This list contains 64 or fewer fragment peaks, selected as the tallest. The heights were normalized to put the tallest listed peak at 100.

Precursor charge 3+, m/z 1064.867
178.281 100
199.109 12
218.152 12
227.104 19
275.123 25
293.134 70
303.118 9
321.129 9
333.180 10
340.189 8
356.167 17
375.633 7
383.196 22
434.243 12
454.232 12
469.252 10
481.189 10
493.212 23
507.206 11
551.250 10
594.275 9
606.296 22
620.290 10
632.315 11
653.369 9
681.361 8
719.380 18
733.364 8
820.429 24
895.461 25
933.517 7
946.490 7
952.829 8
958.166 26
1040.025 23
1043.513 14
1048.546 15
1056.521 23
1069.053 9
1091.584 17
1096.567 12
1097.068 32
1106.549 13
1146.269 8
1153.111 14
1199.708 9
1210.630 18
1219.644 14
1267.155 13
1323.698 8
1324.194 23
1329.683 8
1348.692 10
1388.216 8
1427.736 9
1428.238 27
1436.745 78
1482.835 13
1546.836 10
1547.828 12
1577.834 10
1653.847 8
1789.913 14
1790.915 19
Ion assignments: 1436.745 y26++ | 293.134 a2+ | 1428.238 y26-NH3++ | 958.166 y26+++ | 895.461 y16++ | 820.429 y7+ | 1040.025 y19++ | 1324.194 y24++ isotope | 493.212 y4+ | 606.296 y5+ | 1790.915 y16+ isotope | 227.104 internal PE | 719.380 y6+ | 1091.584 y10+ | 1789.913 y16+ | 1153.111 y21++ | 1219.644 y11+ | 1267.155 y23++ | 199.109 internal TP | 1096.567 y20++ | 454.232 internal PELN | 218.152 y2+ | 333.180 y3+ | 1577.834 y14+ | 1348.692 y12+ | 1427.736 y26-H2O++ | 321.129 b2+ | 303.118 b2-H2O+ | 340.189 internal PEL | 1388.216 y25++ | 681.361 internal PELNNL | 1323.698 y24++ | 933.517 y8+
First choice: [+42.0106]-MFPELNNLLSTTPDKTEQGTLTLLC[+57.0215]DAK
Assignment confidence: high, 99%
Modifications: acetylation on the N-terminus and carbamidomethylation on C25
Chemical formula: C138H226N34O48S2
Monoisotopic mass: 3191.5730 Da
Bond coverage: 19 of 27

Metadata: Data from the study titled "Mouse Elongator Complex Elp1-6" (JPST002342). Organism(s): Mus musculus. Peptides were produced with trypsin as the protease. Analysis was carried out on Orbitrap Fusion Lumos.